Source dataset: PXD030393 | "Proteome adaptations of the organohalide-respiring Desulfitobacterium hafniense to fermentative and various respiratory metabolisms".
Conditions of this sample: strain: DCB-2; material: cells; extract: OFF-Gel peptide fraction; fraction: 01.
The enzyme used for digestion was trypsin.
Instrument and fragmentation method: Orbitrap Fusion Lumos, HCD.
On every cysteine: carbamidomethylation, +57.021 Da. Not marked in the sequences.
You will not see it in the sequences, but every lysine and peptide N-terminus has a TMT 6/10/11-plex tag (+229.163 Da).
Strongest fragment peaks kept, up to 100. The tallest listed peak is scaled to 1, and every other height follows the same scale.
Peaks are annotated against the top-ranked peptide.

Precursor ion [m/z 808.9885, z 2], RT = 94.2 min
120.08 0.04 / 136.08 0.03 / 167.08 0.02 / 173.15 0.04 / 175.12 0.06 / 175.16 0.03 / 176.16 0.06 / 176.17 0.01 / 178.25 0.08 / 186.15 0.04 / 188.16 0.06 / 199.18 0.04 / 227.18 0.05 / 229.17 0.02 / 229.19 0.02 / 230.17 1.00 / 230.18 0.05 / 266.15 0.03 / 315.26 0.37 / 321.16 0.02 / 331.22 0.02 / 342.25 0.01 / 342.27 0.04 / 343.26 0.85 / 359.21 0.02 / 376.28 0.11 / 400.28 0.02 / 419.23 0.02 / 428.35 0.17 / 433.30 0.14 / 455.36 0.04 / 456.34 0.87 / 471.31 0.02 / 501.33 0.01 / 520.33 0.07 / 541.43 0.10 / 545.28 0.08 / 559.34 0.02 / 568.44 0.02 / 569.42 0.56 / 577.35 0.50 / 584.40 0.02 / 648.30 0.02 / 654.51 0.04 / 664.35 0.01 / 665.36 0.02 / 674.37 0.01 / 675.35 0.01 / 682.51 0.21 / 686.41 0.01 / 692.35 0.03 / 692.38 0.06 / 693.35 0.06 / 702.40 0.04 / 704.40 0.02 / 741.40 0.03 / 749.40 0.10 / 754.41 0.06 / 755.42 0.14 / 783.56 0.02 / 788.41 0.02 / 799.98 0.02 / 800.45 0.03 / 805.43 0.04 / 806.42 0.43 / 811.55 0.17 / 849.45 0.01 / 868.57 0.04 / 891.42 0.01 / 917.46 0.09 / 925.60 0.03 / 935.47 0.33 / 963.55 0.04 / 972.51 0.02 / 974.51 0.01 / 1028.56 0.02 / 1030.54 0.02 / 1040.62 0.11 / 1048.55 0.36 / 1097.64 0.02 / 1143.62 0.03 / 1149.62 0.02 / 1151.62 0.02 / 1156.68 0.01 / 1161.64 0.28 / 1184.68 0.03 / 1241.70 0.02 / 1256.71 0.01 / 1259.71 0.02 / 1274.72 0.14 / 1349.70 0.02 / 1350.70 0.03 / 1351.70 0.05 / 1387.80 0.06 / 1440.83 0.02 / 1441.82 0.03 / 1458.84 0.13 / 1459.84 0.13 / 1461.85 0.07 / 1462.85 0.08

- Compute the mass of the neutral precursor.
  The m/z less the proton mass (1.00728), all multiplied by 2, is 1615.962 Da.

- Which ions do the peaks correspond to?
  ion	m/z
y1 +K	376.28
y2 +G	433.30
y3 +S	520.33
y4 +G	577.35
y5 +D	692.38
y6 +G	749.40
y7 +G	806.42
y8 +E	935.47
y9 +I	1048.55
y10 +I	1161.64
y11 +I	1274.72
b1 +L	343.26
b2 +I	456.34
b3 +I	569.42
b4 +I	682.51
b5 +E	811.55
b6 +G	868.57
b7 +G	925.60
b8 +D	1040.62
b9 +G	1097.64
b10 +S	1184.68
b11 +G	1241.70
y4-H2O	559.34
y5-H2O	674.37
y5-NH3	675.35
y7-H2O	788.41
y8-H2O	917.46
y9-H2O	1030.54
y10-H2O	1143.62
y11-H2O	1256.71
a1	315.26
a2	428.35
a3	541.43
a4	654.51
a5	783.56
a10	1156.68
prec-H2O²⁺	799.98
int. II-CO	199.18
int. II	227.18
intact tag	230.17

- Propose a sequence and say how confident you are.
  LIIIEGGDGSGK
Est. probability: 99%
Alternatives: none

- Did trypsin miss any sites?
  No missed cleavages.

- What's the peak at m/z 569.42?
  The signal at m/z 569.42 is annotated b3: the first 3 residues (LII), charge 1+.

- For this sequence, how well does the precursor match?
  m/z (calc) = 808.9848; error = +4.6 ppm.

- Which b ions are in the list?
  b1, b2, b3, b4, b5, b6, b7, b8, b9, b10 and b11.